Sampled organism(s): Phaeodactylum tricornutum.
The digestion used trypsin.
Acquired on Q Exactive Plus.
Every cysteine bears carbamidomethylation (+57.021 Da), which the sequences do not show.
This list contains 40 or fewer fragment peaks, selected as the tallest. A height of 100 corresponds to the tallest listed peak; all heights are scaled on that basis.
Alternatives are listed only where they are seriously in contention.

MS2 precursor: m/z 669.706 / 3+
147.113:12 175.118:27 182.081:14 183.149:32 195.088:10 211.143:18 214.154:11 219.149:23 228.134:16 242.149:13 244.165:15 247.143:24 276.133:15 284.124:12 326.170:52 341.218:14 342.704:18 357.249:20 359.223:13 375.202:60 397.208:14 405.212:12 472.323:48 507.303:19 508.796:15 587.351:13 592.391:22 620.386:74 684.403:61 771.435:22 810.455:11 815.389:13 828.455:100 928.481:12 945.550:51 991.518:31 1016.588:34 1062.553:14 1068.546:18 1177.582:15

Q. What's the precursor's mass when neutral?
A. It is 2006.096 Da, since (m/z − 1.00728) × 3 gives that value.

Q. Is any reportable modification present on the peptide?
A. No, none.

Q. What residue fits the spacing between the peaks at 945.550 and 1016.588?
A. For a gap of 71.038, the match is alanine (A), with residue mass 71.037.

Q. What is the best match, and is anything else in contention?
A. GRPPVLPLDAYGSPDAILR 99%

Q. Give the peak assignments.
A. 175.12 is y_1+ | 183.15 is int(LP-CO) | 211.14 is int(LP) | 284.12 is int(PDA) | 326.17 is int(PLD) | 342.70 is y_6++ | 359.22 is b_7++ | 397.21 is int(PLDA) | 472.32 is y_4+ | 507.30 is b_5+ | 508.80 is b_10++ | 587.35 is y_5+ | 592.39 is a_6+ | 620.39 is b_6+ | 684.40 is y_6+ | 771.44 is y_7+ | 828.46 is y_8+ | 945.55 is b_9+ | 991.52 is y_9+ | 1016.59 is b_10+ | 1062.55 is y_10+ | 1177.58 is y_11+